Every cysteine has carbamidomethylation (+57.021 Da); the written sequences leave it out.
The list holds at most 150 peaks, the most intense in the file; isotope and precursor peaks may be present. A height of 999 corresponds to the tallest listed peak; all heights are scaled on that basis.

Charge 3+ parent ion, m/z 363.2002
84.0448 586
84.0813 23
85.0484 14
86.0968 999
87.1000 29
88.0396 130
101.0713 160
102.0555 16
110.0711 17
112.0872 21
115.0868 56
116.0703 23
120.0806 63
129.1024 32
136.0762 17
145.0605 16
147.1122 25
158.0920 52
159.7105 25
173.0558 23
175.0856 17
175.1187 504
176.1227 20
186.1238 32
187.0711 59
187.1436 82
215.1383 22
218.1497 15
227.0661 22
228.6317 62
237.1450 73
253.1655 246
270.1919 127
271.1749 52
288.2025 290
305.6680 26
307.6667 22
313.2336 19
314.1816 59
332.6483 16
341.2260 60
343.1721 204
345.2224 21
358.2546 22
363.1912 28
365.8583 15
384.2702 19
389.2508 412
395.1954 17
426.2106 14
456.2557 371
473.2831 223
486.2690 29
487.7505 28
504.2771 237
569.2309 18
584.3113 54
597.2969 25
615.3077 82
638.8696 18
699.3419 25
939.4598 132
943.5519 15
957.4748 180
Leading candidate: IRADQDTIR
Match confidence: almost certain
Modified residues: none; Mass error: +0.6 ppm; Intensity explained: 82%; Cleavages seen: 8 of 8; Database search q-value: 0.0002; Protein match: Neuronal pentraxin receptor (NPTXR, O95502); Location: 144-152; Neutral mass: 1086.579 Da; Residues the ladder does not order: none
Fragment matches: 84.0448 (immonium Q-NH3); 85.0484 (immonium Q-NH3 13C); 86.0968 (immonium L/I); 87.1000 (immonium L/I 13C); 88.0396 (immonium D); 101.0713 (immonium Q); 112.0872 (immonium R-NH3); 158.0920 (y1-NH3+); 175.1187 (y1+); 176.1227 (y1+ 13C); 186.1238 (y3-H2O++); 187.0711 (AD internal); 187.1436 (TI-CO internal); 215.1383 (TI internal); 228.6317 (b4++); 253.1655 (b2-NH3+); 270.1919 (b2+); 271.1749 (y2-NH3+); 288.2025 (y2+); 307.6667 (y5-H2O++); 313.2336 (a3+); 341.2260 (b3+); 343.1721 (RAD internal); 389.2508 (y3+); 456.2557 (b4+); 486.2690 (y4-H2O+); 487.7505 (y8++); 504.2771 (y4+); 584.3113 (b5+); 615.3077 (y5-NH3+); 699.3419 (b6+); 957.4748 (y8-NH3+)

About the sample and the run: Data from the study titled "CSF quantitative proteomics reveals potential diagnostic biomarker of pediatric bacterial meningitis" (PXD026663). Species of origin: Homo sapiens. Conditions of this sample: material: cerebrospinal fluid. Protease: trypsin. Instrument for these spectra: Q Exactive. Peaks come from MaxQuant's processed lists, in which most multiply charged fragments are given as 1+.